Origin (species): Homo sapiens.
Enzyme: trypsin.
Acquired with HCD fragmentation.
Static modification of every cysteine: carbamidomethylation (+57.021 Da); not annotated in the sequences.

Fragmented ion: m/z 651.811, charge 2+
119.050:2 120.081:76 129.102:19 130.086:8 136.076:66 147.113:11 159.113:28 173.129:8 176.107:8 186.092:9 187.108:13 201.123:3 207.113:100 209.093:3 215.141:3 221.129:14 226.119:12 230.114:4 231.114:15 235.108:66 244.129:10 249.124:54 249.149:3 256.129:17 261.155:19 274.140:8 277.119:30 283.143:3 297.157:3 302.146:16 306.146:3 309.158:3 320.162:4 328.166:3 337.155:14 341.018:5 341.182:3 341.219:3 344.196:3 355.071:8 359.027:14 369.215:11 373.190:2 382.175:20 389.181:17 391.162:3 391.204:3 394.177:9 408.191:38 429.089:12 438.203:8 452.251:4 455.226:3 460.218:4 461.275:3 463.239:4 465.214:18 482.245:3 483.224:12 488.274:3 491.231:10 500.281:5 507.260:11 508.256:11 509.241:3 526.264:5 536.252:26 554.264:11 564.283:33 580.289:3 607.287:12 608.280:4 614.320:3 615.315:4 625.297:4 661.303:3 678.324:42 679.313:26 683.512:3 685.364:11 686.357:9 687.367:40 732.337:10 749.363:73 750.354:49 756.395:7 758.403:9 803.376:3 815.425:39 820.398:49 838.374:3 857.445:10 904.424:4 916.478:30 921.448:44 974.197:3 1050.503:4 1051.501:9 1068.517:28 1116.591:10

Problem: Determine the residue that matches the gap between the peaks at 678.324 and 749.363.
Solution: The gap equals 71.039 and corresponds to alanine (A), which has a residue mass of 71.037.

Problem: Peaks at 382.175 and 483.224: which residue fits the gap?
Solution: The match is threonine (T): gap 101.049, residue mass 101.048.

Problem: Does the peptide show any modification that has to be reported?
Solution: Yes, the following: oxidation on M10.

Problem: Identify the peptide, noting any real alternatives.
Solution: AYFTAANGVM[Oxidation]NK
Est. probability: 99%
Alternative assignments: nothing close

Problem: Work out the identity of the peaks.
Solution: 147.11 is y1; 261.16 is y2; 408.19 is y3; 507.26 is y4; 564.28 is y5; 678.32 is y6; 749.36 is y7; 820.40 is y8; 921.45 is y9; 1068.52 is y10; 235.11 is b2; 382.18 is b3; 483.22 is b4; 554.26 is b5; 625.30 is b6; 129.10 is y1-H2O; 130.09 is y1-NH3; 244.13 is y2-NH3; 391.16 is y3-NH3; 500.28 is y5-CH4SO; 661.30 is y6-NH3; 685.36 is y7-CH4SO; 732.34 is y7-NH3; 756.40 is y8-CH4SO; 803.38 is y8-NH3; 857.45 is y9-CH4SO; 904.42 is y9-NH3; 1050.50 is y10-H2O; 465.21 is b4-H2O; 536.25 is b5-H2O; 607.29 is b6-H2O; 207.11 is a2; 455.23 is a4; 526.26 is a5; 221.13 is internal FT-CO; 231.11 is internal FT-H2O; 249.12 is internal FT; 320.16 is internal FTA; 120.08 is Imm-F; 136.08 is Imm-Y

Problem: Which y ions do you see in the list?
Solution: y1, y2, y3, y4, y5, y6, y7, y8, y9 and y10.

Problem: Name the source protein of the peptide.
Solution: Very long chain fatty acid elongase 2 (ELOVL2, Q9NXB9), residues 282 to 293.

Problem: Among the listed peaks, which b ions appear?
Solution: b2, b3, b4, b5 and b6.

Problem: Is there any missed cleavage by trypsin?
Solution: Zero.